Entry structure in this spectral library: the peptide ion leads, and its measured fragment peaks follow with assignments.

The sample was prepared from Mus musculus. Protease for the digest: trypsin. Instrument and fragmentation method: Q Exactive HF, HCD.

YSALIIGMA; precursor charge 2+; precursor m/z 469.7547
(120.08, 100%)
(129.10, 11%)
(130.05, 23%)
(130.07, 6%)
(132.10, 6%)
(136.08, 52%) <immonium Y>
(143.12, 7%)
(147.08, 24%)
(155.08, 10%)
(157.10, 8%)
(157.13, 10%)
(161.07, 33%)
(166.09, 19%)
(171.11, 8%)
(173.09, 6%)
(173.13, 27%)
(175.12, 11%)
(185.09, 12%)
(185.13, 11%)
(185.17, 7%)
(187.14, 7%)
(189.07, 25%)
(197.13, 8%)
(199.18, 11%)
(201.09, 7%)
(201.12, 12%)
(211.14, 6%)
(215.14, 6%)
(221.10, 21%) <y2>
(223.11, 13%) <a2>
(227.18, 10%)
(228.13, 6%)
(233.09, 18%) <b2-H2O>
(251.10, 7%) <b2>
(253.12, 6%)
(254.15, 9%) <internal SAL-H2O>
(272.16, 23%) <internal SAL>
(276.13, 11%)
(277.12, 6%)
(278.12, 7%) <y3>
(280.17, 8%)
(284.20, 10%) <internal IIG>
(294.15, 9%) <a3>
(304.13, 33%) <b3-H2O>
(311.17, 9%)
(322.14, 21%) <b3>
(350.17, 12%)
(361.15, 7%)
(367.23, 12%)
(385.24, 12%) <internal SALI>
(390.20, 12%)
(407.23, 13%) <a4>
(417.21, 8%) <b4-H2O>
(424.26, 8%)
(435.22, 17%) <b4>
(442.27, 6%)
(474.24, 6%)
(492.24, 10%)
(503.29, 9%)
(520.31, 9%) <a5>
(537.34, 5%)
(548.30, 10%) <b5>
(560.31, 5%)
(605.33, 7%)
ID confidence: firm, 99%

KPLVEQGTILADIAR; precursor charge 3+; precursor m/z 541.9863
(120.08, 61%)
(129.07, 10%)
(129.10, 48%)
(130.05, 7%)
(130.09, 12%)
(133.06, 14%)
(136.08, 51%)
(143.12, 10%)
(147.11, 14%)
(148.06, 14%)
(157.13, 14%) <internal LA-CO>
(158.09, 7%) <y1-NH3>
(159.08, 9%) <internal GT>
(159.09, 10%)
(169.13, 11%)
(173.13, 14%)
(175.12, 42%) <y1>
(183.11, 7%)
(183.15, 18%)
(185.13, 12%) <internal LA>
(185.16, 34%) <internal LV-CO>
(187.14, 10%) <internal TI-CO>
(197.13, 9%) <internal TI-H2O>
(199.18, 27%) <internal IL-CO>
(201.12, 16%) <internal VE-CO>
(211.14, 15%) <b4-NH3²⁺>
(213.09, 14%)
(213.16, 28%) <internal LV>
(215.14, 7%) <internal TI>
(226.16, 9%) <b2>
(227.10, 12%)
(227.18, 33%) <internal IL>
(229.12, 17%) <internal VE>
(241.08, 7%)
(246.16, 8%) <y2>
(249.16, 7%)
(258.11, 13%) <internal EQ>
(259.09, 8%)
(300.15, 12%) <internal LAD>
(310.21, 9%) <internal PLV>
(326.17, 15%)
(326.24, 8%)
(329.15, 7%)
(339.24, 9%) <b3>
(340.26, 8%)
(359.24, 60%) <y3>
(418.24, 8%) <b8-H2O²⁺>
(425.24, 7%)
(432.72, 8%)
(438.31, 15%) <b4>
(443.26, 10%)
(454.23, 13%)
(460.78, 16%)
(474.27, 52%) <y4>
(545.30, 100%) <y5>
(567.35, 9%) <b5>
(658.39, 76%) <y6>
(695.41, 8%) <b6>
(752.43, 11%) <b7>
(771.47, 21%) <y7>
(835.47, 19%) <b8-H2O>
(853.47, 22%) <b8>
(948.55, 6%) <b9-H2O>
(966.56, 15%) <b9>
ID confidence: firm, 99%